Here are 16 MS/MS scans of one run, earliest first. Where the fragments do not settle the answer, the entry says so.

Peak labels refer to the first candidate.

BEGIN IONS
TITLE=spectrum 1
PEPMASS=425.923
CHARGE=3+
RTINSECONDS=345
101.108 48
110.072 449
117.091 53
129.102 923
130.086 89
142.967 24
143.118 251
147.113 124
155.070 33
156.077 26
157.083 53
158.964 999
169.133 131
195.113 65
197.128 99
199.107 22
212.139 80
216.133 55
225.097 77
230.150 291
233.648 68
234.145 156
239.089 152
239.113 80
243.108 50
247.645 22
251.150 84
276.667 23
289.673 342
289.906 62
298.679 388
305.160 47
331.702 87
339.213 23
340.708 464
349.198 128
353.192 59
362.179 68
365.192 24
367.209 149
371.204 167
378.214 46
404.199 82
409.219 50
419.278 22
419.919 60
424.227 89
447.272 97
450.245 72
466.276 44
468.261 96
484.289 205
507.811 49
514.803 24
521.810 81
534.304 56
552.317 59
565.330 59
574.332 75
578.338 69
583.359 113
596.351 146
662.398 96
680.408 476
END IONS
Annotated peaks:
147.11  y1
234.15  y2
371.20  y3
484.29  y4
583.36  y5
680.41  y6
340.71  y6^2
230.15  b2
367.21  b3
468.26  b4
596.35  b5
298.68  b5^2
521.81  b9^2
565.33  b10^2
129.10  y1-H2O
130.09  y1-NH3
216.13  y2-H2O
353.19  y3-H2O
466.28  y4-H2O
662.40  y6-H2O
331.70  y6-H2O^2
514.80  y9-H2O^2
212.14  b2-H2O
349.20  b3-H2O
450.25  b4-H2O
578.34  b5-H2O
289.67  b5-H2O^2
339.21  a3
419.92  precursor-H2O^3
169.13  int(PV-CO)
197.13  int(PV)
225.10  int(HS)
239.11  int(HT)
251.15  int(IH)
447.27  int(PVIH)
534.30  int(PVIHS)
101.11  imm. K
110.07  imm. H
Suggested sequence: SK(+14.02)HTKPVIHSK 0.90
Theoretical neutral mass: 1274.7459 Da
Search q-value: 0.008
Organism: Homo sapiens

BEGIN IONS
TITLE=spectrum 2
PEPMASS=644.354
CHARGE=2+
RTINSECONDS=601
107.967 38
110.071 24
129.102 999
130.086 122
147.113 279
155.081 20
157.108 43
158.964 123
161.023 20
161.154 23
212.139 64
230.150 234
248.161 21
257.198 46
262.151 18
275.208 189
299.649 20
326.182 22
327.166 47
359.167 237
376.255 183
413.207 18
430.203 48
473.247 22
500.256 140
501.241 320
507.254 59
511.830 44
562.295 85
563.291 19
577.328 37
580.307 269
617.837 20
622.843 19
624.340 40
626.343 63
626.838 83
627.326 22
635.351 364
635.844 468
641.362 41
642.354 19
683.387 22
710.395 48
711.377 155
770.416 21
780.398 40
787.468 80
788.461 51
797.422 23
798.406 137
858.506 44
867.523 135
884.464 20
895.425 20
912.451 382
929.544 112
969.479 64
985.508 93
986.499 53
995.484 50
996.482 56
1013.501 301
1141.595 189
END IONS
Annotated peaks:
147.11  y1
275.21  y2
376.26  y3
577.33  y5
787.47  y7
858.51  y8
929.54  y9
359.17  b3
430.20  b4
501.24  b5
299.65  b6^2
711.38  b7
798.41  b8
912.45  b9
1013.50  b10
507.25  b10^2
1141.60  b11
129.10  y1-H2O
130.09  y1-NH3
257.20  y2-H2O
780.40  b8-H2O
895.43  b9-NH3
995.48  b10-H2O
996.48  b10-NH3
562.30  b11-H2O^2
473.25  a5
683.39  a7
770.42  a8
985.51  a10
635.35  precursor-H2O^2
635.84  precursor-NH3^2
212.14  int(TK-H2O)
230.15  int(TK)
641.36  int(PLSNTK)
Suggested sequence: RSN(+0.98)AAPLSNTKK 0.98
Theoretical neutral mass: 1286.6943 Da
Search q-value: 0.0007
Organism: Homo sapiens

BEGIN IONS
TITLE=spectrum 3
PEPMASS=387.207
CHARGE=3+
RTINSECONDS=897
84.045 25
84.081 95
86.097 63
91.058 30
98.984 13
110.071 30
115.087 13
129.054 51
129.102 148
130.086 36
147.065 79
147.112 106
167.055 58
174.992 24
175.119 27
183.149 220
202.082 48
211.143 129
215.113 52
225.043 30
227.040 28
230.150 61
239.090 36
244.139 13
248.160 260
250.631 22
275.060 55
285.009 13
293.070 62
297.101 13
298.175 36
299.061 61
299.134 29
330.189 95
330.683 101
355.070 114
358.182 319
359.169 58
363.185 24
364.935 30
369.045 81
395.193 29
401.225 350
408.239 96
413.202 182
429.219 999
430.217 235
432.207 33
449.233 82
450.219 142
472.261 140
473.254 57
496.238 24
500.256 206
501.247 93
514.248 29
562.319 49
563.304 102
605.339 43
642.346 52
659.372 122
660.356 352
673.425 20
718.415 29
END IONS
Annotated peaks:
147.11  y1
248.16  y2
363.19  y3
450.22  y4
563.30  y5
660.36  y6
330.68  y6^2
244.14  b2
358.18  b3
429.22  b4
215.11  b4^2
500.26  b5
250.63  b5^2
129.10  y1-H2O
130.09  y1-NH3
230.15  y2-H2O
432.21  y4-H2O
642.35  y6-H2O
330.19  a3
401.23  a4
472.26  a5
183.15  int(PL-CO)
202.08  int(SN)
211.14  int(PL)
298.18  int(PLS)
413.20  int(PLSN(+0.98))
514.25  int(PLSN(+0.98)T)
84.08  imm. K-NH3
86.10  imm. L/I
Suggested sequence: RSNAAPLSN(+0.98)TK 0.99
Theoretical neutral mass: 1158.5993 Da
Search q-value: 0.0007
Organism: Homo sapiens

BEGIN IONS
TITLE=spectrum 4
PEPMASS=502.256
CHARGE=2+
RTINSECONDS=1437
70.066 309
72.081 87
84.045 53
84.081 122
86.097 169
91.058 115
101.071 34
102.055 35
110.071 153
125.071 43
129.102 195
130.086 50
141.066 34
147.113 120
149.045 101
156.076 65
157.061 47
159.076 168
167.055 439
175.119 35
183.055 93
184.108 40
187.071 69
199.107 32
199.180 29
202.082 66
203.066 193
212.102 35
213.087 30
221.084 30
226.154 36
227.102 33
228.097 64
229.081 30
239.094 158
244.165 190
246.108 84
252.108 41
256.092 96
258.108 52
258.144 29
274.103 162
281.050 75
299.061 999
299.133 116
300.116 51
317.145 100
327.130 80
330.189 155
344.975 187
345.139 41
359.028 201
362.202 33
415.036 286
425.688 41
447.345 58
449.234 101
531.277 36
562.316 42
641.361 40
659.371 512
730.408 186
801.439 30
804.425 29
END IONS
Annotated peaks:
147.11  y1
362.20  y3
449.23  y4
562.32  y5
659.37  y6
330.19  y6^2
730.41  y7
801.44  y8
203.07  b2
274.10  b3
345.14  b4
129.10  y1-H2O
130.09  y1-NH3
641.36  y6-H2O
256.09  b3-H2O
327.13  b4-H2O
246.11  a3
317.15  a4
258.11  int(N(+0.98)AA)
70.07  imm. P
84.08  imm. K-NH3
86.10  imm. L/I
Suggested sequence: SN(+0.98)AAPLSNTK 0.98
Theoretical neutral mass: 1002.4982 Da
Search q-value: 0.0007
Organism: Homo sapiens

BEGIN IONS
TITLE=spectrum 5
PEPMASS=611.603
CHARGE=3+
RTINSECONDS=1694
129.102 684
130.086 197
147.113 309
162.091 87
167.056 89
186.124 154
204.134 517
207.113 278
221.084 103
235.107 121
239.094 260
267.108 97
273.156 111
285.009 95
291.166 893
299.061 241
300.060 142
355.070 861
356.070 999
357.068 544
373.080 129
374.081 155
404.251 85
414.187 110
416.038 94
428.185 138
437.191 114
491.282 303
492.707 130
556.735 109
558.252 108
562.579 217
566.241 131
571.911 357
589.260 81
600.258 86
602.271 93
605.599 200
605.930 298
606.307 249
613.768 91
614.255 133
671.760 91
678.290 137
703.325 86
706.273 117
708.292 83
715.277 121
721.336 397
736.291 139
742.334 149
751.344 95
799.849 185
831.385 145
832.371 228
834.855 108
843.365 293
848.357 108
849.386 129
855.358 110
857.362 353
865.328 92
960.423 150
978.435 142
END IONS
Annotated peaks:
147.11  y1
204.13  y2
291.17  y3
404.25  y4
491.28  y5
606.31  y6
703.33  y7
831.39  y8
960.42  y9
613.77  y11^2
678.29  y12^2
742.33  y13^2
799.85  y14^2
843.37  y15^2
562.58  y15^3
235.11  b2
437.19  b7^2
671.76  b11^2
715.28  b12^2
129.10  y1-H2O
130.09  y1-NH3
186.12  y2-H2O
273.16  y3-H2O
589.26  b5-H2O
855.36  b7-H2O
428.19  b7-H2O^2
492.71  b8-H2O^2
556.74  b9-H2O^2
706.27  b12-H2O^2
207.11  a2
605.60  precursor-H2O^3
605.93  precursor-NH3^3
267.11  int(EH)
Suggested sequence: FSDKEEHEQN(-17.03)DSISGK 0.75

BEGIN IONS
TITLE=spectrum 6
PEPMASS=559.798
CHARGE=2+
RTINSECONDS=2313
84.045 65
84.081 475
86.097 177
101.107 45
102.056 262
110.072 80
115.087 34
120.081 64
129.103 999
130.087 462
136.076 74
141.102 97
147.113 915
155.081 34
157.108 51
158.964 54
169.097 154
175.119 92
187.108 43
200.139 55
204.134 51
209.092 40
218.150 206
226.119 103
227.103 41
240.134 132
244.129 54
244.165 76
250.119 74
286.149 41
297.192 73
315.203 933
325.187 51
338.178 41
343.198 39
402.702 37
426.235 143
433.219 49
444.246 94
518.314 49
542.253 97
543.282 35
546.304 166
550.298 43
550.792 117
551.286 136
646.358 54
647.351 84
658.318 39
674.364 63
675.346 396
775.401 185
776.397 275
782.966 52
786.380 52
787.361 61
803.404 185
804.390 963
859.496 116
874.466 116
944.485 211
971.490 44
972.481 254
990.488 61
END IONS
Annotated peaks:
147.11  y1
218.15  y2
315.20  y3
444.25  y4
286.15  b2
433.22  b3
546.30  b4
675.35  b5
338.18  b5^2
804.39  b6
402.70  b6^2
972.48  b8
129.10  y1-H2O
130.09  y1-NH3
200.14  y2-H2O
297.19  y3-H2O
426.24  y4-H2O
658.32  b5-NH3
786.38  b6-H2O
787.36  b6-NH3
647.35  a5
776.40  a6
944.49  a8
550.79  precursor-H2O^2
551.29  precursor-NH3^2
141.10  int(PA-CO)
169.10  int(PA)
209.09  int(EP-H2O)
227.10  int(EP)
84.05  imm. E-H2O
84.08  imm. K-NH3
86.10  imm. L/I
101.11  imm. K
102.06  imm. E
120.08  imm. F
Suggested sequence: REFIQ(+0.98)EPAK 0.99
Theoretical neutral mass: 1117.5768 Da
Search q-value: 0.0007
Organism: Homo sapiens

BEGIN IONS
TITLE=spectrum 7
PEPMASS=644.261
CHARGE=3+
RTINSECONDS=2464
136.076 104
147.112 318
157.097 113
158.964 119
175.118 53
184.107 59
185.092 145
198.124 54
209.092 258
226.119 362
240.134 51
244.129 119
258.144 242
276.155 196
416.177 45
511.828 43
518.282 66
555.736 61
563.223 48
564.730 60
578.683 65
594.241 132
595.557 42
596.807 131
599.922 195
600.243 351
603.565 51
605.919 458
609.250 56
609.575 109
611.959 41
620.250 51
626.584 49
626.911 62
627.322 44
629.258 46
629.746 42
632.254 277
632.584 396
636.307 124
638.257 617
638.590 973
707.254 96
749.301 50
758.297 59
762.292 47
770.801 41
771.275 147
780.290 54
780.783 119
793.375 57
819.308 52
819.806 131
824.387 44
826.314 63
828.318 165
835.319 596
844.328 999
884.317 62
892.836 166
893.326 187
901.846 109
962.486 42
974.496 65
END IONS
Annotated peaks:
147.11  y1
276.16  y2
518.28  y4
629.26  y10^2
758.30  y12^2
844.33  y14^2
563.22  y14^3
605.92  y15^3
244.13  b2
416.18  b4
578.68  b10^2
707.25  b12^2
828.32  b14^2
892.84  b15^2
258.14  y2-H2O
555.74  y9-H2O^2
620.25  y10-H2O^2
749.30  y12-H2O^2
835.32  y14-H2O^2
226.12  b2-H2O
819.31  b14-H2O^2
819.81  b14-NH3^2
884.32  b15-NH3^2
638.26  precursor-H2O^3
638.59  precursor-NH3^3
Suggested sequence: DKGDEEEEGEEKLEEK + a calcium ion in place of two protons (+37.947 Da) (site open) 0.90
Organism: Homo sapiens

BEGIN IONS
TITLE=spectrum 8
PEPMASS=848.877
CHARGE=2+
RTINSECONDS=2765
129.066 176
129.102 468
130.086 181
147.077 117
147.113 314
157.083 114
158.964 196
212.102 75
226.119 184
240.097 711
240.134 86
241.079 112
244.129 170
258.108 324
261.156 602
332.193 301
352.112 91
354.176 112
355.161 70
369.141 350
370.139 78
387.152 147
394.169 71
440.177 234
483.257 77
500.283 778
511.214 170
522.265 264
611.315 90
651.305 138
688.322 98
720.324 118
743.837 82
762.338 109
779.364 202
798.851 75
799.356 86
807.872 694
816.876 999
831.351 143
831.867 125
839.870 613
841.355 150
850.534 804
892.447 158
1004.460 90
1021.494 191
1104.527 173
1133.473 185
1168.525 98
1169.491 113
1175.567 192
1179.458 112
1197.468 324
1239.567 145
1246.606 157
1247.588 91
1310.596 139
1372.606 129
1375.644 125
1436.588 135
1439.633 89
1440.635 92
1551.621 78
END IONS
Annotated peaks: -
Suggested sequence: no peptide assigned

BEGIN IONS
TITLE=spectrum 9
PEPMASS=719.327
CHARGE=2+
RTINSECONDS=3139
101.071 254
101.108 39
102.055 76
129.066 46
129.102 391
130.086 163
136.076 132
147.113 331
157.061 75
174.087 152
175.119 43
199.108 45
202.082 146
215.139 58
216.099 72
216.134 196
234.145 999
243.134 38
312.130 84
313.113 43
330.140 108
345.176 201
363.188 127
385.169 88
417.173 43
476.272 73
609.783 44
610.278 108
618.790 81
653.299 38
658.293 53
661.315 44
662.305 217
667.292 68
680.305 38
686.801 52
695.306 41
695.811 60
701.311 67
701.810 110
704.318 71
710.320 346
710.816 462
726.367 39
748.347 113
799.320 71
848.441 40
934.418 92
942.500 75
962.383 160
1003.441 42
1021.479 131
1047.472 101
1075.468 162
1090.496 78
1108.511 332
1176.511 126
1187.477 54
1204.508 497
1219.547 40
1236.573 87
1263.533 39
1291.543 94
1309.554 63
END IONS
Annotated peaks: -
Suggested sequence: unknown

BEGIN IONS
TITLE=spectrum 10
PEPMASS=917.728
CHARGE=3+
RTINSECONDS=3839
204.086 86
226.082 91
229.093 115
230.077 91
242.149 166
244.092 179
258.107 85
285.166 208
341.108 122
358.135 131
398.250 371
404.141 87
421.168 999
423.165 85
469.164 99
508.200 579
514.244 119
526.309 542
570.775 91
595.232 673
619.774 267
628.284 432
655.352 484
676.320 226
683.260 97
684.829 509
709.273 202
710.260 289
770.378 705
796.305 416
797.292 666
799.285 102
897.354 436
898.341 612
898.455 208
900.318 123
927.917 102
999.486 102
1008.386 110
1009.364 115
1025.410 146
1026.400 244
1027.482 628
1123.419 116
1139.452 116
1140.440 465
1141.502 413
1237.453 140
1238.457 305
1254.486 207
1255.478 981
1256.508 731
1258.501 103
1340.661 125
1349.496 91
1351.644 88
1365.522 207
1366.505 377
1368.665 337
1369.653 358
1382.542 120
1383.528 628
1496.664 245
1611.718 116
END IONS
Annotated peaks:
421.17  y3
508.20  y4
595.23  y5
710.26  y6
797.29  y7
898.34  y8
1026.40  y9
1140.44  y10
1255.48  y11
1383.53  y12
285.17  b2
398.25  b3
526.31  b4
655.35  b5
770.38  b6
1027.48  b8
514.24  b8^2
628.28  b10^2
684.83  b11^2
404.14  y3-NH3
1008.39  y9-H2O
1009.36  y9-NH3
1123.42  y10-NH3
1237.45  y11-H2O
1365.52  y12-H2O
1366.51  y12-NH3
683.26  y12-H2O^2
619.77  b10-NH3^2
676.32  b11-NH3^2
999.49  a8
229.09  int(NN)
230.08  int(DN)
242.15  int(QL)
244.09  int(DQ)
258.11  int(QE)
358.14  int(ENN)
Suggested sequence: RQLQEDQENNLQDNQTSN(+0.98)SSPC(+45.99)R 0.60; RQLQEDQENNLQDN(+0.98)QTSNSSPC(+45.99)R 0.25; RQLQEDQENNLQDNQ(+0.98)TSNSSPC(+45.99)R 0.10
Organism: Homo sapiens

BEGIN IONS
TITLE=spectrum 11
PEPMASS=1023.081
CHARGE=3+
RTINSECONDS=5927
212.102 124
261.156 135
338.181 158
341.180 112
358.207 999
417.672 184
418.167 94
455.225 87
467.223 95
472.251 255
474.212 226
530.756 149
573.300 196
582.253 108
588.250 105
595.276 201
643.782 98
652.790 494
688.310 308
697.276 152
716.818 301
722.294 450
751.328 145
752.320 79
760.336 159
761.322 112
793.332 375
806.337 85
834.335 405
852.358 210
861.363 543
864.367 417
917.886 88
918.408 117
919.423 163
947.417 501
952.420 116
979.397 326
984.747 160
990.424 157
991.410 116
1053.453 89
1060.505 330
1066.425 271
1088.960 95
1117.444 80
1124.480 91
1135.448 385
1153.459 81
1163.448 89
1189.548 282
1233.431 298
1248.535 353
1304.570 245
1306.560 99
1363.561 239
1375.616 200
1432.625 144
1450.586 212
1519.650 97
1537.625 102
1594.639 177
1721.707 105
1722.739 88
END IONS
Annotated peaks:
261.16  y2
358.21  y3
472.25  y4
573.30  y5
722.29  y6
793.33  y7
864.37  y8
979.40  y9
1066.43  y10
1233.43  y11
1117.44  y21^2
338.18  b3
467.22  b4
582.25  b5
697.28  b6
834.34  b7
417.67  b7^2
947.42  b8
474.21  b8^2
1060.51  b9
530.76  b9^2
1189.55  b10
595.28  b10^2
1304.57  b11
652.79  b11^2
1375.62  b12
688.31  b12^2
1432.63  b13
716.82  b13^2
1519.65  b14
760.34  b14^2
1721.71  b16
861.36  b16^2
341.18  y3-NH3
455.23  y4-NH3
1135.45  y11-H3PO4
1248.54  y12-H3PO4
1363.56  y13-H3PO4
1450.59  y14-H3PO4
1537.63  y15-H3PO4
1594.64  y16-H3PO4
643.78  b11-H2O^2
751.33  b14-H2O^2
852.36  b16-H2O^2
952.42  b18-H3PO4^2
1053.45  b20-H3PO4^2
1088.96  b21-H3PO4^2
1124.48  b22-H3PO4^2
806.34  a7
919.42  a8
990.42  precursor-H3PO4^3
212.10  int(NP)
Suggested sequence: LSHEDDHILEDAGSSDIS(+79.97)SDAAC(+45.99)TNPNK 0.95
Theoretical neutral mass: 3066.2220 Da
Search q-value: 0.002
Organism: Homo sapiens

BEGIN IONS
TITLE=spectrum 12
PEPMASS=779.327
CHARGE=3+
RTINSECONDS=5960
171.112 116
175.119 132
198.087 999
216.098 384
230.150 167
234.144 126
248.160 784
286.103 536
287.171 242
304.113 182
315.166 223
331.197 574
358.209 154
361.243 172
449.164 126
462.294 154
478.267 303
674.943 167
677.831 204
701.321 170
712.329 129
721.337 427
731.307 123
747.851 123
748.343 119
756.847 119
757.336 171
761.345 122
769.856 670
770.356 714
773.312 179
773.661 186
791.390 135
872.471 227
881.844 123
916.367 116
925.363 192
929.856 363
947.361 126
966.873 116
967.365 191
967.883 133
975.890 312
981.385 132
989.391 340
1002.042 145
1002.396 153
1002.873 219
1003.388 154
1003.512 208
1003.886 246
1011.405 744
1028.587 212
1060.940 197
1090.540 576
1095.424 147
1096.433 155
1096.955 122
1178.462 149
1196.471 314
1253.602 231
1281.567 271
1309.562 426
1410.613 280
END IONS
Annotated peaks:
234.14  y2
331.20  y3
478.27  y4
791.39  y7
881.84  y15^2
925.36  y16^2
975.89  y17^2
1011.41  y18^2
1060.94  y19^2
731.31  y20^3
216.10  b3
315.17  b4
929.86  b18^2
1003.39  b19^2
1095.42  b21^2
966.87  y17-H2O^2
967.37  y17-NH3^2
1002.40  y18-H2O^2
198.09  b3-H2O
287.17  a4
1003.89  b19^2 M+1
Suggested sequence: GSAVATSHFEVGNTC(+45.99)PSEFPSK with a calcium ion in place of two protons (+37.947 Da) (unlocalised) 0.40

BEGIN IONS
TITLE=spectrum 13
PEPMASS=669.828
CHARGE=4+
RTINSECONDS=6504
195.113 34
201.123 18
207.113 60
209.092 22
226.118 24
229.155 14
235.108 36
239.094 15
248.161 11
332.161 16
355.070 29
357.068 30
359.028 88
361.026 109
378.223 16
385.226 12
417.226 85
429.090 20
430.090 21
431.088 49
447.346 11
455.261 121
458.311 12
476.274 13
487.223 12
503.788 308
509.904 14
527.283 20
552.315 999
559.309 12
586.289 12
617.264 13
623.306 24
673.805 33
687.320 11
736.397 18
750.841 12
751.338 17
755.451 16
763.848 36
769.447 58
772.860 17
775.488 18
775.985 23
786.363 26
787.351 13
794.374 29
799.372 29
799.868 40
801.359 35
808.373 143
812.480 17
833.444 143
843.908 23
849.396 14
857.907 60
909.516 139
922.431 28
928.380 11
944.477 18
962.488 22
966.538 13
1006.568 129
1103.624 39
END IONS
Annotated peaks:
248.16  y2
476.27  y4
623.31  y5
736.40  y6
833.44  y7
417.23  y7^2
962.49  y8
617.26  b10^2
673.81  b11^2
772.86  b13^2
808.37  b14^2
857.91  b15^2
922.43  b16^2
559.31  y5-CH4SO
769.45  y7-CH4SO
385.23  y7-CH4SO^2
944.48  y8-H2O
226.12  b2-NH3
763.85  b13-H2O^2
799.37  b14-H2O^2
799.87  b14-NH3^2
849.40  b15-NH3^2
487.22  int(EPLM(+15.99))
586.29  int(PLM(+15.99)EV)
Suggested sequence: NKPQQNLQEDLPTAVEPLM(+15.99)EVTK, carrying a calcium ion in place of two protons (+37.947 Da) at an undetermined site 0.40

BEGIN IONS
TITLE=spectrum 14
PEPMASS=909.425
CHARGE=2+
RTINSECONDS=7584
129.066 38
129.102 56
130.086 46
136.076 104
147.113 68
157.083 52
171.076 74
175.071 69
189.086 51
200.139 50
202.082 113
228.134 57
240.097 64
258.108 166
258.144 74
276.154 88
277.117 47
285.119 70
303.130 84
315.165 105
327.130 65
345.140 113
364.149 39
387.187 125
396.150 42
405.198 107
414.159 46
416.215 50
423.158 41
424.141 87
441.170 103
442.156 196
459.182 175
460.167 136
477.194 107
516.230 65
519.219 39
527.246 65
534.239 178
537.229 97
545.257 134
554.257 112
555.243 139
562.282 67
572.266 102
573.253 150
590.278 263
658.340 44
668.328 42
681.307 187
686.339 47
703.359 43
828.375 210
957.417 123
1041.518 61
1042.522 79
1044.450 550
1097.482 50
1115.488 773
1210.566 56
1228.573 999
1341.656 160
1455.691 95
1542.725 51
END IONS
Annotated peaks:
147.11  y1
276.15  y2
405.20  y3
534.24  y4
681.31  y5
828.38  y6
957.42  y7
1044.45  y8
1115.49  y9
1228.57  y10
1341.66  y11
1455.69  y12
175.07  b2
477.19  b5
590.28  b6
703.36  b7
129.10  y1-H2O
130.09  y1-NH3
258.14  y2-H2O
387.19  y3-H2O
516.23  y4-H2O
1097.48  y9-H2O
1210.57  y10-H2O
258.11  b3-H2O
345.14  b4-H2O
459.18  b5-H2O
460.17  b5-NH3
572.27  b6-H2O
573.25  b6-NH3
686.34  b7-NH3
562.28  a6
171.08  int(ST-H2O)
189.09  int(ST)
200.14  int(NI-CO)
202.08  int(SN)
228.13  int(NI)
277.12  int(EF)
285.12  int(TSN-H2O)
303.13  int(TSN)
315.17  int(SNI)
364.15  int(SEF)
416.22  int(TSNI)
Suggested sequence: SSTSNILASEFFEEEK 0.99
Theoretical neutral mass: 1816.8367 Da
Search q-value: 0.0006
Organism: Homo sapiens
Peptide ends: one end was not made by the enzyme

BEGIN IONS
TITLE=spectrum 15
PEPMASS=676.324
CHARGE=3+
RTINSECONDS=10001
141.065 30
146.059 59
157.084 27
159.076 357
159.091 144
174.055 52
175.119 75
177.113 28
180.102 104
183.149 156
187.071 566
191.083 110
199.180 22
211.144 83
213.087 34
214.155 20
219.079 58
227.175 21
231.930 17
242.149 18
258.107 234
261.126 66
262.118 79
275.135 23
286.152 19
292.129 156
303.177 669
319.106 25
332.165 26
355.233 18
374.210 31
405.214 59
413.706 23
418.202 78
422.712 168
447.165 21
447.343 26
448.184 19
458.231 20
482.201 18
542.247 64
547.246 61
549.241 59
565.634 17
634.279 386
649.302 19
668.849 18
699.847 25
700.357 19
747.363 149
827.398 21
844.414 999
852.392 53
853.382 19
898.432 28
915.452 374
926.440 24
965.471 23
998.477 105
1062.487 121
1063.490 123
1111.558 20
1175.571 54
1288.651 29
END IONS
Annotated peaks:
175.12  y1
303.18  y2
418.20  y3
547.25  y4
634.28  y5
747.36  y6
844.41  y7
422.71  y7^2
915.45  y8
458.23  y8^2
1062.49  y9
1175.57  y10
1288.65  y11
187.07  b2
258.11  b3
448.18  b4
852.39  b7
965.47  b8
286.15  y2-NH3
413.71  y7-H2O^2
898.43  y8-NH3
159.08  a2
183.15  int(PL-CO)
191.08  int(M(+15.99)A-CO)
199.18  int(LL-CO)
211.14  int(PL)
214.16  int(QL-CO)
219.08  int(M(+15.99)A)
227.18  int(LL)
242.15  int(QL)
261.13  int(LM(+15.99))
262.12  int(AW(+3.99))
292.13  int(YQ)
332.17  int(LM(+15.99)A)
355.23  int(QLL)
374.21  int(LLM(+15.99))
405.21  int(YQL)
482.20  int(W(+3.99)YQ)
542.25  int(PLSED)
159.09  imm. W
1063.49  y9 M+1
Suggested sequence: DAAW(+3.99)YQLLM(+15.99)APLSEDQR 0.90
Theoretical neutral mass: 2025.9466 Da
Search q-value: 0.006
Organism: Homo sapiens

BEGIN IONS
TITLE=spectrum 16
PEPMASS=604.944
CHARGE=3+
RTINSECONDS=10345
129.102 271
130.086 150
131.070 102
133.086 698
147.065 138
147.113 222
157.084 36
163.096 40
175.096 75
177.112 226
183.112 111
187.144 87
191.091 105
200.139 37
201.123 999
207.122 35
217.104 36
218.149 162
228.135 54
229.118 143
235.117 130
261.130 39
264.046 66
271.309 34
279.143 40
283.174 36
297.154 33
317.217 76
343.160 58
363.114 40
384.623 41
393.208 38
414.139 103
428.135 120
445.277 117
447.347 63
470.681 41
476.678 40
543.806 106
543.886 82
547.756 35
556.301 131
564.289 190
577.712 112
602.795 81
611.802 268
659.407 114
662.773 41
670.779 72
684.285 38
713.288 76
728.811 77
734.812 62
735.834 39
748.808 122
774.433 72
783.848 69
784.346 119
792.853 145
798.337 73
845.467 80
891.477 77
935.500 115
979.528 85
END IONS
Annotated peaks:
147.11  y1
218.15  y2
317.22  y3
445.28  y5
659.41  y7
774.43  y8
845.47  y9
611.80  y12^2
735.83  y14^2
792.85  y15^2
229.12  b2
343.16  b3
129.10  y1-H2O
130.09  y1-NH3
200.14  y2-H2O
602.80  y12-H2O^2
783.85  y15-H2O^2
784.35  y15-NH3^2
201.12  a2
228.14  int(GAV)
363.11  int(NC(+45.99)V)
Suggested sequence: DLNC(+45.99)VPEIADTLGAVAK plus a calcium ion in place of two protons (+37.947 Da), site not determined 0.90
Organism: Homo sapiens

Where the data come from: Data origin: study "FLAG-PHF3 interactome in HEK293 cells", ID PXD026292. The sample was sourced from Homo sapiens. Sample details: strain: HEK293T; material: cells (anti-FLAG immunoprecipitate); time: 48 h after transfection. The digestion used trypsin. Data were collected with HCD fragmentation on Q Exactive.